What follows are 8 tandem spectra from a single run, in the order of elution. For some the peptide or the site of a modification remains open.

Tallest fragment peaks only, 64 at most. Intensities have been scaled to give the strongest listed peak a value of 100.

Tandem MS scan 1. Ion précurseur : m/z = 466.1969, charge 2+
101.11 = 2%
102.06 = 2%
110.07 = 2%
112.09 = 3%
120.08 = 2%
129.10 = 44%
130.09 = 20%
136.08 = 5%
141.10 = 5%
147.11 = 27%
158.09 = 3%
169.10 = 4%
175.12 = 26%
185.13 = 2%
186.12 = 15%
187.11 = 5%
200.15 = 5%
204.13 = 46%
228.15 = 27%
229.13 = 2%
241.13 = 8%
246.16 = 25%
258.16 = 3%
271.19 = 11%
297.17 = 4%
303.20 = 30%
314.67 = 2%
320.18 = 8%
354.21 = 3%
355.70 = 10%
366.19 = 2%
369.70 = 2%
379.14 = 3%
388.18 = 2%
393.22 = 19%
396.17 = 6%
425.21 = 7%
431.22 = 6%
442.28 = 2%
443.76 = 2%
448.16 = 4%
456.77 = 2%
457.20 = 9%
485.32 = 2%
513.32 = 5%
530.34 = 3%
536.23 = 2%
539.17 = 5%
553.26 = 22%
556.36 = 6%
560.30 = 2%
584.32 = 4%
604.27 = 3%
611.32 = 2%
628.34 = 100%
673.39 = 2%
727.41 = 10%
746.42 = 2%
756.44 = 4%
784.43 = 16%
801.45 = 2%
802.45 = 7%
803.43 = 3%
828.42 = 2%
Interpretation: RAC[Trioxidation]C[Carbamidomethyl]FAR (0.90)
Calculated monoisotopic mass: 930.3800 Da
Matched intensity: 25%
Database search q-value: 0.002
Peak annotations: 112.09 -> imm R-17 | 120.08 -> imm F | 158.09 -> y1-17 | 175.12 -> y1 | 200.15 -> a2 | 228.15 -> b2 | 229.13 -> y2-17 | 246.16 -> y2 | 379.14 -> b3 | 393.22 -> y3 | 457.20 -> precursor-18^2 | 536.23 -> y4-17 | 539.17 -> b4 | 553.26 -> y4

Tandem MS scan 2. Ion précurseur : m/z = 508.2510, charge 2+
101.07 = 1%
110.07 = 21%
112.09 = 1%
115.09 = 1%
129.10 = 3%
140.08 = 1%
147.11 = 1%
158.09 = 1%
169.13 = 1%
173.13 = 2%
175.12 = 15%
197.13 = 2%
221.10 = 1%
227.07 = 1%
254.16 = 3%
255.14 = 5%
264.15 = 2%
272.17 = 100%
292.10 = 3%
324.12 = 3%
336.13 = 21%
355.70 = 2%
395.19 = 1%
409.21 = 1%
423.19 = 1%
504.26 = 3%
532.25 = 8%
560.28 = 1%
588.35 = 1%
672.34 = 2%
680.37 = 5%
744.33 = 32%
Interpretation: HTD[Dehydrated]PVPDPR (0.50) / HT[Dehydrated]DPVPDPR (0.40)
These differ only in where the modification sits.
Peak annotations (best match): 110.07 -> imm H | 112.09 -> imm R-17 | 158.09 -> y1-17 | 169.13 -> int PV-28 | 175.12 -> y1 | 197.13 -> int PV | 221.10 -> b2-18 | 254.16 -> y2-18 | 255.14 -> y2-17 | 272.17 -> y2 | 336.13 -> b3 | 395.19 -> int TD[Dehydrated]PV | 409.21 -> int PVPD | 504.26 -> a5 | 532.25 -> b5 | 680.37 -> y6 | 744.33 -> b7

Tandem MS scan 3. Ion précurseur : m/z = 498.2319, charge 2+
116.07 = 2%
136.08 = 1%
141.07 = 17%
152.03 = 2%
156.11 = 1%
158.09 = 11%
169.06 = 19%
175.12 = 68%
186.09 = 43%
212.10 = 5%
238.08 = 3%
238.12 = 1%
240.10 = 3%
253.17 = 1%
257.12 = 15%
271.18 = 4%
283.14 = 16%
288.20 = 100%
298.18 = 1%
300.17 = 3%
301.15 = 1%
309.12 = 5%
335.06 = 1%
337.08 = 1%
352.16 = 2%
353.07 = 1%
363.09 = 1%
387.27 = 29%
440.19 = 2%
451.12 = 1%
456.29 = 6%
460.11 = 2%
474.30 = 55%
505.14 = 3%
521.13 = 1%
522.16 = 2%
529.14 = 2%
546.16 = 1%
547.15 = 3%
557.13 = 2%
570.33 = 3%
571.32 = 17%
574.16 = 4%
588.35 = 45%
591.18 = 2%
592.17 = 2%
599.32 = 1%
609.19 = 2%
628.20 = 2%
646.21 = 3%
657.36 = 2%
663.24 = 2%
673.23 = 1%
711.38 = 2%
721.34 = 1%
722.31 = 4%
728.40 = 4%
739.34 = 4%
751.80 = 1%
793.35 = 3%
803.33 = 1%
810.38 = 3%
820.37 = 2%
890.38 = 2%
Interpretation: ANAC[Trioxidation]NSVIR (0.90)
Calculated monoisotopic mass: 994.4502 Da
Matched intensity: 84%
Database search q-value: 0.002
Peak annotations: 158.09 -> a2 | 169.06 -> b2-17 | 175.12 -> y1 | 186.09 -> b2 | 240.10 -> b3-17 | 257.12 -> b3 | 271.18 -> y2-17 | 283.14 -> int NSV-18 | 288.20 -> y2 | 301.15 -> int NSV | 335.06 -> int C[Trioxidation]NS-18 | 337.08 -> int NAC[Trioxidation] | 353.07 -> int C[Trioxidation]NS | 387.27 -> y3 | 451.12 -> int NAC[Trioxidation]N | 456.29 -> y4-18 | 474.30 -> y4 | 505.14 -> b5-17 | 522.16 -> b5 | 570.33 -> y5-18 | 571.32 -> y5-17 | 588.35 -> y5 | 591.18 -> b6-18 | 592.17 -> b6-17 | 609.19 -> b6 | 722.31 -> y6-17 | 739.34 -> y6 | 793.35 -> y7-17 | 803.33 -> b8-18 | 810.38 -> y7

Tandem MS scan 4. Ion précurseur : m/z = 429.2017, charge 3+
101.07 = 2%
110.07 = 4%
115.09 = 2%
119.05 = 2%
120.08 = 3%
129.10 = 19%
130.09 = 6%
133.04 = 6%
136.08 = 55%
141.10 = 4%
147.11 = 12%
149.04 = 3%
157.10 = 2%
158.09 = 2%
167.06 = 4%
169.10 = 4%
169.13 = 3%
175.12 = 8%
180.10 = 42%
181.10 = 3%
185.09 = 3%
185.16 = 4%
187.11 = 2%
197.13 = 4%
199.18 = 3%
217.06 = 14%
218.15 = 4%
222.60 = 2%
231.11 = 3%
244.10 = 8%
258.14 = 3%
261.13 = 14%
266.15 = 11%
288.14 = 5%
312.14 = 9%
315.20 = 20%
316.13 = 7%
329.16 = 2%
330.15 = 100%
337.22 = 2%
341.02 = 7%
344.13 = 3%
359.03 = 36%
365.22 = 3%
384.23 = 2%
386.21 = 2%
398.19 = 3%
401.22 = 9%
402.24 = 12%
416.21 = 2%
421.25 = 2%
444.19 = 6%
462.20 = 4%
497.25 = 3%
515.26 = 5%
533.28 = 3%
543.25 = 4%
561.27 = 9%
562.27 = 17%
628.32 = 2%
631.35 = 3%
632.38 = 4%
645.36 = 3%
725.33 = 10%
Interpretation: KSMS[Formyl]VYC[Carbamidomethyl]SPAK (0.50) / [Formyl]-KSMSVYC[Carbamidomethyl]SPAK (0.20) / K[Formyl]SMSVYC[Carbamidomethyl]SPAK (0.15) / KS[Formyl]MSVYC[Carbamidomethyl]SPAK (0.05)
These differ only in where the modification sits.
Peak annotations (best match): 129.10 -> y1-18 | 130.09 -> y1-17 | 133.04 -> imm C(cam) | 136.08 -> imm Y | 141.10 -> int PA-28 | 147.11 -> y1 | 157.10 -> int SP-28 | 169.10 -> int PA | 185.09 -> int SP | 218.15 -> y2 | 222.60 -> b4-18^2 | 315.20 -> y3 | 329.16 -> b3-18 | 330.15 -> b3-17 | 384.23 -> y4-18 | 402.24 -> y4 | 444.19 -> b4-18 | 462.20 -> b4 | 533.28 -> a5 | 561.27 -> b5 | 562.27 -> y5 | 725.33 -> y6

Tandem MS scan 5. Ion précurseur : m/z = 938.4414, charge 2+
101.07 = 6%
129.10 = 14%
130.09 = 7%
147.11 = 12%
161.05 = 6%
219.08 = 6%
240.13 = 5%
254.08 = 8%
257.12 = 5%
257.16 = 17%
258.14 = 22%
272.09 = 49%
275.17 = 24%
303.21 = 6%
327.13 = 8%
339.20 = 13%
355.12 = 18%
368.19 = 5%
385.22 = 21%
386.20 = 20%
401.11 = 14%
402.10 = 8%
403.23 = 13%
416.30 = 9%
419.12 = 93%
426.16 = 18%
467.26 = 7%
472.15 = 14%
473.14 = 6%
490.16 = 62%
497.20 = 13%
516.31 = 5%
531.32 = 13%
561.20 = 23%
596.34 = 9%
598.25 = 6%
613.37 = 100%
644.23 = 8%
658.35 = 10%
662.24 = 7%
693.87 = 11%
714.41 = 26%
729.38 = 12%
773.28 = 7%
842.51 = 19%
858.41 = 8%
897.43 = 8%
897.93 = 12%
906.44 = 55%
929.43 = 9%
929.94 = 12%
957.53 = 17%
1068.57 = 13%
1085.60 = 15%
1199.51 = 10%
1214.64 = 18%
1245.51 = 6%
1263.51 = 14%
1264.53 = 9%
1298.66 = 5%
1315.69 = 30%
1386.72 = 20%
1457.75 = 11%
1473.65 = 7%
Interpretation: [Formyl]-DQM[Oxidation]AATEQDKTPLQQK (0.85)
Calculated monoisotopic mass: 1874.8680 Da
Matched intensity: 92%
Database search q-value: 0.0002
Peak annotations: 101.07 -> imm Q | 129.10 -> y1-18 | 130.09 -> y1-17 | 147.11 -> y1 | 219.08 -> int M[Oxidation]A | 254.08 -> b2-18 | 257.12 -> int QQ | 257.16 -> y2-18 | 258.14 -> y2-17 | 272.09 -> b2 | 275.17 -> y2 | 339.20 -> int PLQ | 355.12 -> b3-64 | 385.22 -> y3-18 | 386.20 -> y3-17 | 401.11 -> b3-18 | 402.10 -> b3-17 | 403.23 -> y3 | 419.12 -> b3 | 426.16 -> b4-64 | 467.26 -> int PLQQ | 472.15 -> b4-18 | 473.14 -> b4-17 | 490.16 -> b4 | 497.20 -> b5-64 | 516.31 -> y4 | 561.20 -> b5 | 596.34 -> y5-17 | 598.25 -> b6-64 | 613.37 -> y5 | 644.23 -> b6-18 | 658.35 -> y11^2 | 662.24 -> b6 | 693.87 -> y12^2 | 714.41 -> y6 | 729.38 -> y13^2 | 773.28 -> b7-18 | 842.51 -> y7 | 858.41 -> y15-17^2 | 906.44 -> precursor-64^2 | 929.43 -> precursor-18^2 | 929.94 -> precursor-17^2 | 957.53 -> y8 | 1068.57 -> y9-17 | 1085.60 -> y9 | 1214.64 -> y10 | 1245.51 -> b11-18 | 1263.51 -> b11 | 1298.66 -> y11-17 | 1315.69 -> y11 | 1386.72 -> y12 | 1457.75 -> y13 | 1473.65 -> b13

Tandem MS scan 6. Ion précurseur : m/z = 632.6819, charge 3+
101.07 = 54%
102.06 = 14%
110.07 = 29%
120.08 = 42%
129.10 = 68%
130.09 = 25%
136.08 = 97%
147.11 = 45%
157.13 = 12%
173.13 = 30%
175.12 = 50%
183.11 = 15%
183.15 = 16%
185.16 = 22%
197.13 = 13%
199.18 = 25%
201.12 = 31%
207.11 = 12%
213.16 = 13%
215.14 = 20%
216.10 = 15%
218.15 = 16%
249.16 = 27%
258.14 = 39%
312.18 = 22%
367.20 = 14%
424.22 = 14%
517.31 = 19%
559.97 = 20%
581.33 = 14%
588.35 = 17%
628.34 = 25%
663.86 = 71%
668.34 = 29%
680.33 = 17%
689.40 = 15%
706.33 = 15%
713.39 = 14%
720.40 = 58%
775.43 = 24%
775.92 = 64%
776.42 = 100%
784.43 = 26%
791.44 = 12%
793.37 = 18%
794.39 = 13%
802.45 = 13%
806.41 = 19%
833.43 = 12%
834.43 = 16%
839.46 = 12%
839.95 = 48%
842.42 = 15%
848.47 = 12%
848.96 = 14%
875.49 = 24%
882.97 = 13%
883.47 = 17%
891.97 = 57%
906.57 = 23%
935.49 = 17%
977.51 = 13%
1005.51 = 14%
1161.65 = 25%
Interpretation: LSQQIASH[Carbamidomethyl]VVSTATQLR (0.70)
Peak annotations: 101.07 -> imm Q | 110.07 -> imm H | 173.13 -> a2 | 175.12 -> y1 | 183.11 -> b2-18 | 201.12 -> b2 | 216.10 -> int SQ | 517.31 -> y4 | 588.35 -> y5 | 628.34 -> y11^2 | 663.86 -> y12^2 | 689.40 -> y6 | 720.40 -> y13^2 | 775.43 -> y14-18^2 | 775.92 -> y14-17^2 | 776.42 -> y7 | 784.43 -> y14^2 | 839.46 -> y15-18^2 | 839.95 -> y15-17^2 | 848.47 -> y15^2 | 875.49 -> y8 | 882.97 -> y16-18^2 | 883.47 -> y16-17^2 | 891.97 -> y16^2

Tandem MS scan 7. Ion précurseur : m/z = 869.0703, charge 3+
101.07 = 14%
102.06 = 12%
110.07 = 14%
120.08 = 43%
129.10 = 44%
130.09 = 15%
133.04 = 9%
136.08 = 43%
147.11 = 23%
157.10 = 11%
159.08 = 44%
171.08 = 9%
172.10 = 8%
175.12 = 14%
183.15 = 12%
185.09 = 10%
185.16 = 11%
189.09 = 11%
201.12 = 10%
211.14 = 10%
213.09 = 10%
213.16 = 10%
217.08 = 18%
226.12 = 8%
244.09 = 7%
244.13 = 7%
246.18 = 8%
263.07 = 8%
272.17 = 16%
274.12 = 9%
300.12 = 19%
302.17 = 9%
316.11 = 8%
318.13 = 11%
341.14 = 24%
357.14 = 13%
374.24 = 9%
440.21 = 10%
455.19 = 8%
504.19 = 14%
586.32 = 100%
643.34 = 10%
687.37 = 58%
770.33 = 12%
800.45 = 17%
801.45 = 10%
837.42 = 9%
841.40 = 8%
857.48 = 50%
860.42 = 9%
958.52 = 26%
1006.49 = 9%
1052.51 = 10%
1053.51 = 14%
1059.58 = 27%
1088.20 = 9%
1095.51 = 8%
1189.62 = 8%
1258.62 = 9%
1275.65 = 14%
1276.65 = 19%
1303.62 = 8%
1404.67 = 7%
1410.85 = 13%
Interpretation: STEE[Carbamidomethyl]C[Carbamidomethyl]LSYFGVSETTGLTPDQVK (0.70)
Peak annotations: 101.07 -> imm Q | 102.06 -> imm E | 120.08 -> imm F | 129.10 -> y1-18 | 130.09 -> y1-17 | 133.04 -> imm C(cam) | 136.08 -> imm Y | 147.11 -> y1 | 157.10 -> int GV | 159.08 -> int TG | 171.08 -> b2-18 | 185.09 -> int PD-28 | 189.09 -> b2 | 201.12 -> int LS | 213.09 -> int PD | 217.08 -> int SE | 226.12 -> int GVS-18 | 244.09 -> int DQ | 244.13 -> int GVS | 246.18 -> y2 | 274.12 -> int C[Carbamidomethyl]L | 300.12 -> b3-18 | 316.11 -> int EE[Carbamidomethyl] | 318.13 -> b3 | 341.14 -> int PDQ | 374.24 -> y3 | 440.21 -> int PDQV | 455.19 -> int SYFG | 504.19 -> b4 | 586.32 -> y5 | 687.37 -> y6 | 800.45 -> y7 | 857.48 -> y8 | 958.52 -> y9 | 1059.58 -> y10 | 1258.62 -> y12-17 | 1275.65 -> y12 | 1276.65 -> y12 M+1

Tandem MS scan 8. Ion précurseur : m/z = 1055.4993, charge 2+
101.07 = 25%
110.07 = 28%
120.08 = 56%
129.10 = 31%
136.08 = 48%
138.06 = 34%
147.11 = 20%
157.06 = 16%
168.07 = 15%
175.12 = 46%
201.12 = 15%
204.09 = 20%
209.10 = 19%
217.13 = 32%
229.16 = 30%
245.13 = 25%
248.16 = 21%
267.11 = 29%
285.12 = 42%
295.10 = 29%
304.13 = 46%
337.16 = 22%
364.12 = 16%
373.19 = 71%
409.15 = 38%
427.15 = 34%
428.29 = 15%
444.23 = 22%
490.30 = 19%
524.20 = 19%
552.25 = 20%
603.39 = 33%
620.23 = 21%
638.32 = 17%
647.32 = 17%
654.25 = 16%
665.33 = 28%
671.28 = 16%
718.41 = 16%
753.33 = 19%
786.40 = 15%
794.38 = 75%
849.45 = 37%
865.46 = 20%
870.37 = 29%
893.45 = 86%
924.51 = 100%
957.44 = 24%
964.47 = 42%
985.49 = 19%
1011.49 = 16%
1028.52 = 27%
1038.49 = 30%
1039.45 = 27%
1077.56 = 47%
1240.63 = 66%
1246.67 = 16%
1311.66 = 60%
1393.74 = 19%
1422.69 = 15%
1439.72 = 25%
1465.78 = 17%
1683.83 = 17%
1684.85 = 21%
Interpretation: GD[Dehydrated]GTNPFQAYLDMDLTLTR (0.60) / GDGT[Dehydrated]NPFQAYLDMDLTLTR (0.25)
These differ only in where the modification sits.
Peak annotations (best match): 101.07 -> imm Q | 120.08 -> imm F | 136.08 -> imm Y | 175.12 -> y1 | 295.10 -> b4-18 | 373.19 -> int PFQ | 409.15 -> b5-18 | 427.15 -> b5 | 490.30 -> y4 | 524.20 -> b6 | 603.39 -> y5 | 647.32 -> y11-18^2 | 654.25 -> b7-17 | 671.28 -> b7 | 718.41 -> y6 | 849.45 -> y7 | 870.37 -> b9 | 964.47 -> y8 | 1077.56 -> y9 | 1240.63 -> y10 | 1311.66 -> y11 | 1422.69 -> y12-17 | 1439.72 -> y12 | 1683.83 -> y14 | 1684.85 -> y14 M+1

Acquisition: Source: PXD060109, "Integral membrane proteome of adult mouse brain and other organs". Origin (species): Mus musculus. Sample conditions: genotype: wild type; material: skeletal muscle; extract: integral membrane fraction (carbonate-extracted); time: adult. Proteins were cut into peptides with trypsin.